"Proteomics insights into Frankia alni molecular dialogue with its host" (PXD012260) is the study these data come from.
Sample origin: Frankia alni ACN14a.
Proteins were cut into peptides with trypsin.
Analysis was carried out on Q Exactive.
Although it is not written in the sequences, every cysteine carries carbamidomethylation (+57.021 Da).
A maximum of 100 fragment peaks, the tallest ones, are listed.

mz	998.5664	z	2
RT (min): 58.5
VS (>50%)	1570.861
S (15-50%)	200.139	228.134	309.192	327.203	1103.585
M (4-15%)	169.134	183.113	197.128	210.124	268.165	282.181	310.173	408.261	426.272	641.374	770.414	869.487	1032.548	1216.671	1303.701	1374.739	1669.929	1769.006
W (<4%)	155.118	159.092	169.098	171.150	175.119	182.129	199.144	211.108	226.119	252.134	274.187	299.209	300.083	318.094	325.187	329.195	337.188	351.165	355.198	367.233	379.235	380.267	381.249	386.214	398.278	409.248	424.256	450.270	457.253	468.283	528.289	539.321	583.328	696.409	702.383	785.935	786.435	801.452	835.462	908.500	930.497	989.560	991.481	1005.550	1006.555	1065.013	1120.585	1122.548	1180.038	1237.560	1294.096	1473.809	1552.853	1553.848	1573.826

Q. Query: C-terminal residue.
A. R (arginine).

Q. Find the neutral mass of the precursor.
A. 1995.118 Da, where the mass equals 2 times (m/z − 1.00728).

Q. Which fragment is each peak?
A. 1570.86: y16, 327.20: b3, 228.13: b2, 200.14: a2, 309.19: b3-H2O, 1103.59: y11, 1303.70: y13, 1032.55: y10, 1374.74: y14, 310.17: b3-NH3, 408.26: b4-H2O, 1669.93: y17, 426.27: b4, 210.12: b2-H2O, 869.49: y9, 1769.01: y18, 770.41: y8, 268.17: internal PVA, 169.13: internal VP-CO, 1216.67: y12, 641.37: y7, 197.13: internal VP, 409.25: b4-NH3, 1473.81: y15, 528.29: y6, 398.28: a4, 386.21: y4, 355.20: internal PVAS, 457.25: y5, 211.11: b2-NH3, 199.14: internal VV, 299.21: a3, 539.32: internal PVASLA, 989.56: precursor-H2O(2+), 1553.85: y16-NH3, 171.15: internal VV-CO, 1552.85: y16-H2O, 175.12: y1, 786.44: y16(2+)+i, 468.28: internal PVASL, 785.94: y16(2+), 329.20: y3, 367.23: internal VPVA, 835.46: y17(2+)

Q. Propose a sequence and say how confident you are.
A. QVVVPVASLAYVEIAAGGPR - almost certain

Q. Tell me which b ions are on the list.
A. b2, b3 and b4.

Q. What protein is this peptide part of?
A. ATP-binding protein (Partial) (FRAAL6056, Q0RCZ4), residues 43 to 62.

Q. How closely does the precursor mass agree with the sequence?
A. A theoretical m/z of 998.5649 puts the error at +1.5 ppm.

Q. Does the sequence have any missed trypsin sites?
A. The peptide contains none.